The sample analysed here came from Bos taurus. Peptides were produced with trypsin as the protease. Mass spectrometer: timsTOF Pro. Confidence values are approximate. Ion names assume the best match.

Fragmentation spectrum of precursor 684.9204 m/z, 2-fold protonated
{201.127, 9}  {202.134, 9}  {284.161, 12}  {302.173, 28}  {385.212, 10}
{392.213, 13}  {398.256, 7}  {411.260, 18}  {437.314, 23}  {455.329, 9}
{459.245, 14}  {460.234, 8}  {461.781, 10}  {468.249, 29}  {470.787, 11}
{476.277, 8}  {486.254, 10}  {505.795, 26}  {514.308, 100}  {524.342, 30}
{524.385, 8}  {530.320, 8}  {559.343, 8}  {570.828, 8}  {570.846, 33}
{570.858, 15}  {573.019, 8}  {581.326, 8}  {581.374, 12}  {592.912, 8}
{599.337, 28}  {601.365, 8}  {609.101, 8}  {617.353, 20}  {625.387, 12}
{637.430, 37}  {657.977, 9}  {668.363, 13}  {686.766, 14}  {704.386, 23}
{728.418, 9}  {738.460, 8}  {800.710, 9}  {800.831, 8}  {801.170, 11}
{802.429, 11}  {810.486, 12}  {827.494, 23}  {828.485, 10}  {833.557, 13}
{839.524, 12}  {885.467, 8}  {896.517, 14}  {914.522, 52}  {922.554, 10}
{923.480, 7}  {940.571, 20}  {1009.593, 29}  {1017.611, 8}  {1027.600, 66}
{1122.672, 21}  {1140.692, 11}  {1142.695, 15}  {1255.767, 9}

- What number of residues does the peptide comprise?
  13 amino acid residues.

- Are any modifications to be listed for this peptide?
  Negative.

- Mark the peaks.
  y4 at 455.33 | b2 +TV at 201.13 | b3 +T at 302.17 | b6 +TTI at 617.35 | b7 +S at 704.39 | b9 +PL at 914.52 | b10 +L at 1027.60 | b11 +L at 1140.69 | y4-H2O at 437.31 | b3-H2O at 284.16 | b4-H2O at 385.21 | b5-H2O at 486.25 | b6-H2O at 599.34 | b9-H2O at 896.52 | b10-H2O at 1009.59 | b11-H2O at 1122.67 | int ISPL at 411.26

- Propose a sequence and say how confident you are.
  TVTTTISPLLLIP
Probability correct: 0.99
Competing matches: none in contention

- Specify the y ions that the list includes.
  y4.